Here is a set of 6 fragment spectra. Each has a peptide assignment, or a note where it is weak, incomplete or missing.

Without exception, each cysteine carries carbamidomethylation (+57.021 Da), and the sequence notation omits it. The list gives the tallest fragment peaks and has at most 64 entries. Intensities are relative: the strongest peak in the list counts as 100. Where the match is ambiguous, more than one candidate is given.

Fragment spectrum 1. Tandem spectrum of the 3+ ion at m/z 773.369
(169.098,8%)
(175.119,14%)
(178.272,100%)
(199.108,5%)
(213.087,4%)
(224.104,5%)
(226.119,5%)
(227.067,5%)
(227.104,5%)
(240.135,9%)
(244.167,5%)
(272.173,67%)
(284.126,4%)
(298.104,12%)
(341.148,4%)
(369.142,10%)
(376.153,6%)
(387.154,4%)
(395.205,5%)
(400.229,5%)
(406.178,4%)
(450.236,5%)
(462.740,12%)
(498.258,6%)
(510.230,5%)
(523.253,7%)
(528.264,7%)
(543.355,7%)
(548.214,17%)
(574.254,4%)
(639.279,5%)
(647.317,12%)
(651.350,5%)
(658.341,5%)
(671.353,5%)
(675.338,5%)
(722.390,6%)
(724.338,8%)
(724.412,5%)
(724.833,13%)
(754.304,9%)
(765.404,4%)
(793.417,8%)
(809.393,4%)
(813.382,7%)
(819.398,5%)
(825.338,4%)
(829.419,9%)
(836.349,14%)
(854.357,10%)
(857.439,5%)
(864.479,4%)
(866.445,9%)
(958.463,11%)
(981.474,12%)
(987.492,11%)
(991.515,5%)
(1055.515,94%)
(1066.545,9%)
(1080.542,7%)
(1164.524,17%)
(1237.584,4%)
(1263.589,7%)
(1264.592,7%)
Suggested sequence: RFS[Phospho]QGPTPAAAVPEGTAAEGAPR
Confidence: moderate
Other contenders: RFSQGPT[Phospho]PAAAVPEGTAAEGAPR, very weak
The doubt is over which residue is modified.
Annotation (first sequence):
(169.098,8%) (internal-PA)
(175.119,14%) (y1)
(178.272,100%) (unassigned)
(199.108,5%) (internal-PT)
(213.087,4%) (unassigned)
(224.104,5%) (unassigned)
(226.119,5%) (internal-GAP)
(227.067,5%) (unassigned)
(227.104,5%) (internal-PE)
(240.135,9%) (internal-PAA)
(244.167,5%) (unassigned)
(272.173,67%) (y2)
(284.126,4%) (internal-PEG)
(298.104,12%) (unassigned)
(341.148,4%) (unassigned)
(369.142,10%) (unassigned)
(376.153,6%) (unassigned)
(387.154,4%) (unassigned)
(395.205,5%) (unassigned)
(400.229,5%) (y4)
(406.178,4%) (unassigned)
(450.236,5%) (unassigned)
(462.740,12%) (b9-H3PO4++)
(498.258,6%) (b10-H3PO4++)
(510.230,5%) (unassigned)
(523.253,7%) (unassigned)
(528.264,7%) (y11++)
(543.355,7%) (unassigned)
(548.214,17%) (unassigned)
(574.254,4%) (b11-NH3++)
(639.279,5%) (unassigned)
(647.317,12%) (unassigned)
(651.350,5%) (unassigned)
(658.341,5%) (unassigned)
(671.353,5%) (y7)
(675.338,5%) (unassigned)
(722.390,6%) (unassigned)
(724.338,8%) (unassigned)
(724.412,5%) (unassigned)
(724.833,13%) (unassigned)
(754.304,9%) (unassigned)
(765.404,4%) (unassigned)
(793.417,8%) (unassigned)
(809.393,4%) (unassigned)
(813.382,7%) (unassigned)
(819.398,5%) (unassigned)
(825.338,4%) (unassigned)
(829.419,9%) (y9)
(836.349,14%) (b7-H2O)
(854.357,10%) (b7)
(857.439,5%) (unassigned)
(864.479,4%) (unassigned)
(866.445,9%) (unassigned)
(958.463,11%) (y10)
(981.474,12%) (unassigned)
(987.492,11%) (unassigned)
(991.515,5%) (unassigned)
(1055.515,94%) (y11)
(1066.545,9%) (b11-H3PO4)
(1080.542,7%) (unassigned)
(1164.524,17%) (b11)
(1237.584,4%) (unassigned)
(1263.589,7%) (b12)
(1264.592,7%) (b12 iso1)

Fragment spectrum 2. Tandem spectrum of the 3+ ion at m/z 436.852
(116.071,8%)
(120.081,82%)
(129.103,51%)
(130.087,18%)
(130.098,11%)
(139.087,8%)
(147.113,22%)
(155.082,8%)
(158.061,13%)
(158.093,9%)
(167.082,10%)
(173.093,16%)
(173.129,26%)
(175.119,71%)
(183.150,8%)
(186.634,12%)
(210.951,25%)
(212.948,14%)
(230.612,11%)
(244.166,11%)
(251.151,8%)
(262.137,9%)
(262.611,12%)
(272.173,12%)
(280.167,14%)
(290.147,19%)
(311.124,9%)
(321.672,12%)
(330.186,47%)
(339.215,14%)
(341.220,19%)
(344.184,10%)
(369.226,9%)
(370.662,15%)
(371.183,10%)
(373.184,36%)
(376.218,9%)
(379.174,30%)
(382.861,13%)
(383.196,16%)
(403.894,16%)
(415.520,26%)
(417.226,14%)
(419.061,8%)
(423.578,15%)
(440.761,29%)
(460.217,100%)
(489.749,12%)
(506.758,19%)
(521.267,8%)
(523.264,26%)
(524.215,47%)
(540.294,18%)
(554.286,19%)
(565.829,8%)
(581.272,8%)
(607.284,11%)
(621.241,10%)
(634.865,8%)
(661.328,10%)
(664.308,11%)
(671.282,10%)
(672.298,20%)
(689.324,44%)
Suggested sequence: none found

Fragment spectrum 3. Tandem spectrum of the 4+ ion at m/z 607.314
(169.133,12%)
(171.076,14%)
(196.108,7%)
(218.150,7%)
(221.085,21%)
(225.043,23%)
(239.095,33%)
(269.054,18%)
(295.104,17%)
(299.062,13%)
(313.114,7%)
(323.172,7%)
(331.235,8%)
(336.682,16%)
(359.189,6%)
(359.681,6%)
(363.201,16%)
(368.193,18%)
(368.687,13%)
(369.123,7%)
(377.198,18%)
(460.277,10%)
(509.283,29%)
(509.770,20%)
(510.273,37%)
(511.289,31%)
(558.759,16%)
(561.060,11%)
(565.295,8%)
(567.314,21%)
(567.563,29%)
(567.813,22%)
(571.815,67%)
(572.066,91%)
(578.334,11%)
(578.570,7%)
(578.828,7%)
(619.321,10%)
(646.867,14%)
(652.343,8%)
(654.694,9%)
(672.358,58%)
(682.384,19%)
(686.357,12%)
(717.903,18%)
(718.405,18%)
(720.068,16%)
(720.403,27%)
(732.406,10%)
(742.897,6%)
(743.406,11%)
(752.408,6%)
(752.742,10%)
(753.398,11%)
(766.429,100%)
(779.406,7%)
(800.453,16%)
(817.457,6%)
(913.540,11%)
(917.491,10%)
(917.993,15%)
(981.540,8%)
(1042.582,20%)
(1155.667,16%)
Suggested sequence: TS[Phospho]PVKSNTPAAHLEIKPDELAK
Confidence: moderate
Other contenders: T[Phospho]SPVKSNTPAAHLEIKPDELAK, very weak
The doubt is over which residue is modified.
Annotation (first sequence):
(169.133,12%) (unassigned)
(171.076,14%) (b2-H3PO4)
(196.108,7%) (unassigned)
(218.150,7%) (y2)
(221.085,21%) (unassigned)
(225.043,23%) (unassigned)
(239.095,33%) (unassigned)
(269.054,18%) (b2)
(295.104,17%) (unassigned)
(299.062,13%) (unassigned)
(313.114,7%) (unassigned)
(323.172,7%) (unassigned)
(331.235,8%) (y3)
(336.682,16%) (y6++)
(359.189,6%) (unassigned)
(359.681,6%) (unassigned)
(363.201,16%) (unassigned)
(368.193,18%) (unassigned)
(368.687,13%) (unassigned)
(369.123,7%) (unassigned)
(377.198,18%) (internal-PAAH)
(460.277,10%) (y4)
(509.283,29%) (unassigned)
(509.770,20%) (unassigned)
(510.273,37%) (unassigned)
(511.289,31%) (y14+++)
(558.759,16%) (b11-H2O++)
(561.060,11%) (unassigned)
(565.295,8%) (unassigned)
(567.314,21%) (unassigned)
(567.563,29%) (unassigned)
(567.813,22%) (unassigned)
(571.815,67%) (unassigned)
(572.066,91%) (unassigned)
(578.334,11%) (y10++)
(578.570,7%) (unassigned)
(578.828,7%) (y10++ iso1)
(619.321,10%) (internal-PAAHLE)
(646.867,14%) (y11++)
(652.343,8%) (unassigned)
(654.694,9%) (y18+++)
(672.358,58%) (y6)
(682.384,19%) (y12++)
(686.357,12%) (unassigned)
(717.903,18%) (y13++)
(718.405,18%) (y13++ iso1)
(720.068,16%) (y20+++)
(720.403,27%) (y20+++ iso1)
(732.406,10%) (unassigned)
(742.897,6%) (unassigned)
(743.406,11%) (unassigned)
(752.408,6%) (unassigned)
(752.742,10%) (unassigned)
(753.398,11%) (unassigned)
(766.429,100%) (y14++)
(779.406,7%) (unassigned)
(800.453,16%) (y7)
(817.457,6%) (unassigned)
(913.540,11%) (y8)
(917.491,10%) (y17++)
(917.993,15%) (y17++ iso1)
(981.540,8%) (y18++)
(1042.582,20%) (y9)
(1155.667,16%) (y10)

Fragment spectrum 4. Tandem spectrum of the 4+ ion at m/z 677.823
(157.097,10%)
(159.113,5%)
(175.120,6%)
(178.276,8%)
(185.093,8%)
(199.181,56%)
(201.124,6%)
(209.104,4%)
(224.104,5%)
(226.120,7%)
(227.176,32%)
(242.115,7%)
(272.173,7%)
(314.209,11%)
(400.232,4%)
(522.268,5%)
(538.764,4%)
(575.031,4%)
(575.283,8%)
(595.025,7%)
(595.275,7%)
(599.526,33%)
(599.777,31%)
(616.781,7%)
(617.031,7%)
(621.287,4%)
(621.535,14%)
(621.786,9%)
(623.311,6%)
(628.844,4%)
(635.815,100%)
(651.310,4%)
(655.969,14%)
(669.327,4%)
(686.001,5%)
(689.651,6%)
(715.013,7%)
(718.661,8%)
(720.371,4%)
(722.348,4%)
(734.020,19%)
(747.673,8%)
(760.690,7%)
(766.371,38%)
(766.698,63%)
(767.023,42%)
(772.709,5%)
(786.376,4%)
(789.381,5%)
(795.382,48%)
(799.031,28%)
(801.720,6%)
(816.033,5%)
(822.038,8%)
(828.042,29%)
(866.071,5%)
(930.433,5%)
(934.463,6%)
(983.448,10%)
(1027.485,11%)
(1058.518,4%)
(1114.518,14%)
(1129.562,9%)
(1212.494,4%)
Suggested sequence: IISPGSSTPSSTRS[Phospho]PPPGRDESYPR
Confidence: moderate
Other contenders: IISPGSSTPS[Phospho]STRSPPPGRDESYPR, very weak; IISPGSSTPSS[Phospho]TRSPPPGRDESYPR, very weak; IISPGSSTPSST[Phospho]RSPPPGRDESYPR, very weak
The doubt is over which residue is modified.
Annotation (first sequence):
(157.097,10%) (internal-SP-CO)
(159.113,5%) (unassigned)
(175.120,6%) (y1)
(178.276,8%) (unassigned)
(185.093,8%) (internal-SP)
(199.181,56%) (a2)
(201.124,6%) (internal-IS)
(209.104,4%) (unassigned)
(224.104,5%) (internal-SPG-H2O)
(226.120,7%) (unassigned)
(227.176,32%) (b2)
(242.115,7%) (internal-SPG)
(272.173,7%) (y2)
(314.209,11%) (b3)
(400.232,4%) (unassigned)
(522.268,5%) (y4)
(538.764,4%) (y9++)
(575.031,4%) (unassigned)
(575.283,8%) (unassigned)
(595.025,7%) (unassigned)
(595.275,7%) (unassigned)
(599.526,33%) (y22++++)
(599.777,31%) (y22++++ iso1)
(616.781,7%) (unassigned)
(617.031,7%) (unassigned)
(621.287,4%) (y23++++)
(621.535,14%) (unassigned)
(621.786,9%) (unassigned)
(623.311,6%) (unassigned)
(628.844,4%) (unassigned)
(635.815,100%) (y11++)
(651.310,4%) (y5)
(655.969,14%) (y17+++)
(669.327,4%) (unassigned)
(686.001,5%) (unassigned)
(689.651,6%) (y18+++)
(715.013,7%) (unassigned)
(718.661,8%) (y19+++)
(720.371,4%) (unassigned)
(722.348,4%) (unassigned)
(734.020,19%) (unassigned)
(747.673,8%) (y20+++)
(760.690,7%) (unassigned)
(766.371,38%) (unassigned)
(766.698,63%) (unassigned)
(767.023,42%) (unassigned)
(772.709,5%) (unassigned)
(786.376,4%) (unassigned)
(789.381,5%) (unassigned)
(795.382,48%) (unassigned)
(799.031,28%) (y22+++)
(801.720,6%) (unassigned)
(816.033,5%) (unassigned)
(822.038,8%) (unassigned)
(828.042,29%) (y23+++)
(866.071,5%) (unassigned)
(930.433,5%) (unassigned)
(934.463,6%) (y17-H3PO4++)
(983.448,10%) (y17++)
(1027.485,11%) (unassigned)
(1058.518,4%) (unassigned)
(1114.518,14%) (unassigned)
(1129.562,9%) (unassigned)
(1212.494,4%) (unassigned)

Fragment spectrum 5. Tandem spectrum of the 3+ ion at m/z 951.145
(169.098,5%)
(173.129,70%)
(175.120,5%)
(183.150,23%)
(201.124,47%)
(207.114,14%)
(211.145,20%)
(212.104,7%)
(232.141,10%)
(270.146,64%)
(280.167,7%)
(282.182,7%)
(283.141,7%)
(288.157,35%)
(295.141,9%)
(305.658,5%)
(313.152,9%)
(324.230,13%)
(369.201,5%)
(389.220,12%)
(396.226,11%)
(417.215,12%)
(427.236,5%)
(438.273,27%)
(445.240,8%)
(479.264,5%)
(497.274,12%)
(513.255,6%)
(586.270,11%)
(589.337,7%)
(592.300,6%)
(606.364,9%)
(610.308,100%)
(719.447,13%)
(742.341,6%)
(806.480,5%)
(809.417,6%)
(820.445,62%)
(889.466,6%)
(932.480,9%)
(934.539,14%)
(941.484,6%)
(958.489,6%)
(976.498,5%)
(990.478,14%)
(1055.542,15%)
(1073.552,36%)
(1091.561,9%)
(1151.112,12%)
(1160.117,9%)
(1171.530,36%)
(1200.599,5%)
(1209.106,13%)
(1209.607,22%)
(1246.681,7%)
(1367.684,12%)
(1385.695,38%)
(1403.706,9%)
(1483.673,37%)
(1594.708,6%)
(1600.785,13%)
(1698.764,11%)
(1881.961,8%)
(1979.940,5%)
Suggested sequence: SLSFPILNPALSQPSQPSS[Phospho]PLPGSHGR
Confidence: strong
Other contenders: none close
Modified residues: phosphorylation on S19
Explained intensity: 84%
Annotation:
(169.098,5%) (internal-PA)
(173.129,70%) (a2)
(175.120,5%) (y1)
(183.150,23%) (internal-PI-CO)
(201.124,47%) (b2)
(207.114,14%) (unassigned)
(211.145,20%) (internal-PI)
(212.104,7%) (internal-NP)
(232.141,10%) (y2)
(270.146,64%) (b3-H2O)
(280.167,7%) (unassigned)
(282.182,7%) (internal-PAL)
(283.141,7%) (internal-NPA)
(288.157,35%) (b3)
(295.141,9%) (internal-SQP-H2O)
(305.658,5%) (y6++)
(313.152,9%) (internal-SQP)
(324.230,13%) (internal-PIL)
(369.201,5%) (y3)
(389.220,12%) (unassigned)
(396.226,11%) (internal-LNPA)
(417.215,12%) (b4-H2O)
(427.236,5%) (unassigned)
(438.273,27%) (internal-PILN)
(445.240,8%) (y9-H3PO4++)
(479.264,5%) (unassigned)
(497.274,12%) (internal-PALSQ)
(513.255,6%) (y5)
(586.270,11%) (y11++)
(589.337,7%) (unassigned)
(592.300,6%) (y6-H2O)
(606.364,9%) (internal-PILNPA)
(610.308,100%) (y6)
(719.447,13%) (unassigned)
(742.341,6%) (y14++)
(806.480,5%) (unassigned)
(809.417,6%) (unassigned)
(820.445,62%) (y8)
(889.466,6%) (y9-H3PO4)
(932.480,9%) (unassigned)
(934.539,14%) (unassigned)
(941.484,6%) (y19-H3PO4++)
(958.489,6%) (unassigned)
(976.498,5%) (y10-H3PO4)
(990.478,14%) (y19++)
(1055.542,15%) (unassigned)
(1073.552,36%) (y11-H3PO4)
(1091.561,9%) (unassigned)
(1151.112,12%) (unassigned)
(1160.117,9%) (y23-H3PO4++)
(1171.530,36%) (y11)
(1200.599,5%) (y23-NH3++)
(1209.106,13%) (y23++)
(1209.607,22%) (y23++ iso1)
(1246.681,7%) (unassigned)
(1367.684,12%) (unassigned)
(1385.695,38%) (y14-H3PO4)
(1403.706,9%) (unassigned)
(1483.673,37%) (y14)
(1594.708,6%) (y15-NH3)
(1600.785,13%) (y16-H3PO4)
(1698.764,11%) (y16)
(1881.961,8%) (y19-H3PO4)
(1979.940,5%) (y19)

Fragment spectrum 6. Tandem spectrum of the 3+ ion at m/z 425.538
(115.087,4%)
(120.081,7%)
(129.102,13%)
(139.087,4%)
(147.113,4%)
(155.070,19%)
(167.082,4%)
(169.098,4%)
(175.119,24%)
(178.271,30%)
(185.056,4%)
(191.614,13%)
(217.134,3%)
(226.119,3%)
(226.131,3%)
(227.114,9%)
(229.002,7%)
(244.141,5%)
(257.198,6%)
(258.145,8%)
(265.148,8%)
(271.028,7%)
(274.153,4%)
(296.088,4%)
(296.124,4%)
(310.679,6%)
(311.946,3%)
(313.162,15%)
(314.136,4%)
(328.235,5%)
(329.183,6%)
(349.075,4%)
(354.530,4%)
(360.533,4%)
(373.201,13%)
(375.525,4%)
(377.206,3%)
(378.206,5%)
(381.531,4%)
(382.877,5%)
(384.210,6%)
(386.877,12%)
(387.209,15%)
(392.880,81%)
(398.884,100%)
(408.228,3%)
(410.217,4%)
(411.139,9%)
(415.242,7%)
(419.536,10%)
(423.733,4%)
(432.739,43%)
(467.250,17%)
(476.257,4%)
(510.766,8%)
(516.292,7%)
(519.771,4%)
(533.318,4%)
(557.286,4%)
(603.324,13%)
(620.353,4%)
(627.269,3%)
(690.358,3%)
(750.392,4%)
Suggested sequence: SRS[Phospho]PFSTTRR
Confidence: very strong
Other contenders: none close
Modified residues: phosphorylation on S3
Explained intensity: 44%
Annotation:
(115.087,4%) (unassigned)
(120.081,7%) (immonium F)
(129.102,13%) (unassigned)
(139.087,4%) (unassigned)
(147.113,4%) (unassigned)
(155.070,19%) (unassigned)
(167.082,4%) (unassigned)
(169.098,4%) (unassigned)
(175.119,24%) (y1)
(178.271,30%) (unassigned)
(185.056,4%) (unassigned)
(191.614,13%) (unassigned)
(217.134,3%) (unassigned)
(226.119,3%) (unassigned)
(226.131,3%) (b2-H2O)
(227.114,9%) (b2-NH3)
(229.002,7%) (unassigned)
(244.141,5%) (b2)
(257.198,6%) (unassigned)
(258.145,8%) (unassigned)
(265.148,8%) (unassigned)
(271.028,7%) (unassigned)
(274.153,4%) (unassigned)
(296.088,4%) (unassigned)
(296.124,4%) (unassigned)
(310.679,6%) (y5++)
(311.946,3%) (unassigned)
(313.162,15%) (b3-H3PO4)
(314.136,4%) (unassigned)
(328.235,5%) (unassigned)
(329.183,6%) (unassigned)
(349.075,4%) (unassigned)
(354.530,4%) (unassigned)
(360.533,4%) (unassigned)
(373.201,13%) (unassigned)
(375.525,4%) (unassigned)
(377.206,3%) (unassigned)
(378.206,5%) (unassigned)
(381.531,4%) (unassigned)
(382.877,5%) (unassigned)
(384.210,6%) (y6++)
(386.877,12%) (unassigned)
(387.209,15%) (unassigned)
(392.880,81%) (prec-H3PO4+++)
(398.884,100%) (unassigned)
(408.228,3%) (unassigned)
(410.217,4%) (b4-H3PO4)
(411.139,9%) (b3)
(415.242,7%) (y3-NH3)
(419.536,10%) (prec-H2O+++)
(423.733,4%) (y7-H2O++)
(432.739,43%) (y7++)
(467.250,17%) (y8-H3PO4++)
(476.257,4%) (unassigned)
(510.766,8%) (unassigned)
(516.292,7%) (y4-NH3)
(519.771,4%) (unassigned)
(533.318,4%) (y4)
(557.286,4%) (b5-H3PO4)
(603.324,13%) (y5-NH3)
(620.353,4%) (y5)
(627.269,3%) (unassigned)
(690.358,3%) (internal-PFSTTR)
(750.392,4%) (y6-NH3)

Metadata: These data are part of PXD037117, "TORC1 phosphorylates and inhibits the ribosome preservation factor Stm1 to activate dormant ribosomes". The study covers Saccharomyces cerevisiae and Homo sapiens. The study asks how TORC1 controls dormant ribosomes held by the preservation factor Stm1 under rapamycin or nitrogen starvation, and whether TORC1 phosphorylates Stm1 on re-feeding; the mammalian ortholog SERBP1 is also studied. These spectra were measured on Orbitrap Fusion Lumos.